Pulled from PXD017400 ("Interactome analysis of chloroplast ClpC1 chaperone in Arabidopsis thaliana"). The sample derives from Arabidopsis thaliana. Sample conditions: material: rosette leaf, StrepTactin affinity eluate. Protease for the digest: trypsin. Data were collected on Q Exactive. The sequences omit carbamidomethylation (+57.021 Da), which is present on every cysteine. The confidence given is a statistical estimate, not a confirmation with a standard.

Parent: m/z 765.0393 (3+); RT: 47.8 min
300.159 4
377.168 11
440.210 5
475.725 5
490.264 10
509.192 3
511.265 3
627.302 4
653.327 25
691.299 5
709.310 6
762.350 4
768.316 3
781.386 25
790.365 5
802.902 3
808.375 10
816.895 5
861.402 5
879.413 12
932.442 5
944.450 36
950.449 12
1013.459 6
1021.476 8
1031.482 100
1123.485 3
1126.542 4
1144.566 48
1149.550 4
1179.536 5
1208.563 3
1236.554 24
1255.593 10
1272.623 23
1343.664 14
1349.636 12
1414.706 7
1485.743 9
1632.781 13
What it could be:
- YTDESLVAAAQLSYQYISDR | 0.99
Modifications: none | Chemical formula: C101H153N25O36 | Theoretical neutral mass: 2292.0910 Da | Bonds covered: 12 of 19 | Protein: Chaperone protein ClpC1, chloroplastic (CLPC1, Q9FI56) | Position in protein: 460-479 | Taxon: Arabidopsis thaliana
Annotation: 490.26 (y4) | 509.19 (b4) | 653.33 (y5) | 691.30 (b6-H2O) | 709.31 (b6) | 781.39 (y6) | 790.37 (b7-H2O) | 808.38 (b7) | 861.40 (b8-H2O) | 879.41 (b8) | 932.44 (b9-H2O) | 944.45 (y7) | 950.45 (b9) | 1021.48 (b10) | 1031.48 (y8) | 1144.57 (y9) | 1149.55 (b11) | 1255.59 (y10-NH3) | 1272.62 (y10) | 1343.66 (y11) | 1414.71 (y12) | 1485.74 (y13)